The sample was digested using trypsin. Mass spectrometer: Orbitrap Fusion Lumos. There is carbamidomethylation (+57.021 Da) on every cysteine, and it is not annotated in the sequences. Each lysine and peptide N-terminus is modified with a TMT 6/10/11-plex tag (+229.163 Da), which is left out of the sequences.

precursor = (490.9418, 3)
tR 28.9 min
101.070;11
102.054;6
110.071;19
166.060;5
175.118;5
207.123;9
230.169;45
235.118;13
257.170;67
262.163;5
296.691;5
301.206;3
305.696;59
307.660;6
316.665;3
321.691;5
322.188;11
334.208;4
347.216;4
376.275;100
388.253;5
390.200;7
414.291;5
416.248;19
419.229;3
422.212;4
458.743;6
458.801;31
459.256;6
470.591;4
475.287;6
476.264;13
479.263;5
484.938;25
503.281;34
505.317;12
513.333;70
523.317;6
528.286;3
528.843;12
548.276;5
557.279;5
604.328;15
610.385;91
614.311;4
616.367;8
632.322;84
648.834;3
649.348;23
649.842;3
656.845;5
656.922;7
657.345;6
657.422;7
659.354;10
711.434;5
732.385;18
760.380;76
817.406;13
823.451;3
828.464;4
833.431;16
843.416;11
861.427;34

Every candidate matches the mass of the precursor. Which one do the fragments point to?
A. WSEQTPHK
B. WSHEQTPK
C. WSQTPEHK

Candidate A, WSEQTPHK. Series b and y, matched ions: 13 for A, 5 for B and 9 for C.

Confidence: near certain
Peak identities:
  101.07 immonium Q
  102.05 immonium E
  110.07 immonium H
  207.12 internal-PH-CO
  230.17 intact tag
  235.12 internal-PH
  257.17 y2(2+)
  305.70 y3(2+)
  347.22 y4-H2O(2+)
  376.28 y1
  388.25 a1
  416.25 b1
  475.29 a2
  484.94 precursor-H2O(3+)
  503.28 b2
  513.33 y2
  528.29 y7(2+)
  548.28 b7(2+)
  604.33 a3
  610.39 y3
  614.31 b3-H2O
  632.32 b3
  711.43 y4
  732.39 a4
  760.38 b4
  833.43 a5
  843.42 b5-H2O
  861.43 b5